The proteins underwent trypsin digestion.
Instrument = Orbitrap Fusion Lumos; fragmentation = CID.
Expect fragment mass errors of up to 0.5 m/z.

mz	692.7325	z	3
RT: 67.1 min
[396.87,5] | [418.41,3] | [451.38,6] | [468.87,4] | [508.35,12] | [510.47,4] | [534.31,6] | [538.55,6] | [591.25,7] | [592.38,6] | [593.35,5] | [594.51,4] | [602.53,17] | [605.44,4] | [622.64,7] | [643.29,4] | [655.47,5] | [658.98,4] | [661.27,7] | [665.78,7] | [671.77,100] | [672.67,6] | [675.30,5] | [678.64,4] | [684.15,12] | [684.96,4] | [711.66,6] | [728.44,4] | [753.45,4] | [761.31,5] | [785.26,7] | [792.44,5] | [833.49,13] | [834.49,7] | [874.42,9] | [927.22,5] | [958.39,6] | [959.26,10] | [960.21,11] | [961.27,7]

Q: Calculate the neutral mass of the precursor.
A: Take the m/z, subtract 1.00728, multiply what remains by 3, and you get 2075.176 Da.

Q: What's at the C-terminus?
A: K, lysine.

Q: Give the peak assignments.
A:
y1 451.38
y2 508.35
y3 655.47
y4 792.44
b5 833.49
b5 13C 834.49

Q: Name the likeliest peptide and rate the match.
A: [TMTpro]-ASEIQPLQLHM[Oxidation]GK[TMTpro] (prob. 99%)

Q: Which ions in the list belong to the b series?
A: b5.